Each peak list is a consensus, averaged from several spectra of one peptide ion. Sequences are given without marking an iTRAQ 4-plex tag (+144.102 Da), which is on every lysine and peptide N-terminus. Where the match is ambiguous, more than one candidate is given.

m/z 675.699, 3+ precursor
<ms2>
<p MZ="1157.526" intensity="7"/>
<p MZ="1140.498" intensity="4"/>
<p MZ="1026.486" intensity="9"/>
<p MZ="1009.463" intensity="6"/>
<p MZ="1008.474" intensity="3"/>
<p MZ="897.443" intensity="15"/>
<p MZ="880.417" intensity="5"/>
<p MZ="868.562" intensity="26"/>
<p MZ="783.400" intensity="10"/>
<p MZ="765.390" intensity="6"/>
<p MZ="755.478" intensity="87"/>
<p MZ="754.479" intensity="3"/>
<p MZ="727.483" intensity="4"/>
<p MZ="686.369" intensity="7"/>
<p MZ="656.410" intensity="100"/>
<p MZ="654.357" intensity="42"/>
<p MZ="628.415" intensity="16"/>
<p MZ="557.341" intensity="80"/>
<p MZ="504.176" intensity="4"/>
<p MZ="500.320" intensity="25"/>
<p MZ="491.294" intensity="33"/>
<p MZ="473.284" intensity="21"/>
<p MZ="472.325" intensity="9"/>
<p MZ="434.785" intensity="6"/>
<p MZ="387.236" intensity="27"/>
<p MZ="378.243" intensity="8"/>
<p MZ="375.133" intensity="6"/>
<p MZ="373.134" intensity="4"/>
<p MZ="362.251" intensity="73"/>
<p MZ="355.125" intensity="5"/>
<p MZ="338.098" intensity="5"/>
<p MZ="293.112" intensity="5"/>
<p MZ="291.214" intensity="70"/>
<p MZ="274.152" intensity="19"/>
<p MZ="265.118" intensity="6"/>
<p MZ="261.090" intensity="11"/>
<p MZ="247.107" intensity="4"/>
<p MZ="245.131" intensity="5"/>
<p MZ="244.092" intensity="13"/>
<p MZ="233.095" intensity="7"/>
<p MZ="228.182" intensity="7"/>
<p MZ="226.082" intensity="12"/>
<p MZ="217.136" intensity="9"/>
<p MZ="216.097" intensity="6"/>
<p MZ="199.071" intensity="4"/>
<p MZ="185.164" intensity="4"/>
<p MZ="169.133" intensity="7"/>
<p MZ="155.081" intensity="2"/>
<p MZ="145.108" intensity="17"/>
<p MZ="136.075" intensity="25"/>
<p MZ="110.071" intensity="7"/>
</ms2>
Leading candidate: ELIGVVIMENEYEAK
How sure: 0.99
Calculated mass: 2024.0744 Da; Intensity explained: 93%; Cleavages seen: 14 of 14
Annotated peaks:
656.410: b5
755.478: b6
557.341: b4
362.251: y2
291.214: y1
654.357: y4
491.294: y3
387.236: b2
868.562: b7
500.320: b3
136.075: immonium Y
473.284: y3-H2O
274.152: b1
145.108: whole tag
628.415: a5
897.443: y6
244.092: int(EN)
226.082: int(EN-H2O)
261.090: int(ME)
783.400: y5
472.325: a3
1026.486: y7
217.136: int(IM-CO)
1157.526: y8
233.095: int(ME-CO)
765.390: y5-H2O
216.097: int(EN-CO)
265.118: int(EY-CO)
1009.463: y7-NH3
375.133: int(MEN)
355.125: int(ENE-H2O)
293.112: int(EY)
245.131: int(IM)
880.417: y6-NH3
727.483: a6
1140.498: y8-NH3
373.134: int(ENE)
504.176: int(MENE)
1008.474: y7-H2O

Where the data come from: Sample origin: Plasmodium falciparum. Method used for fragmentation: HCD.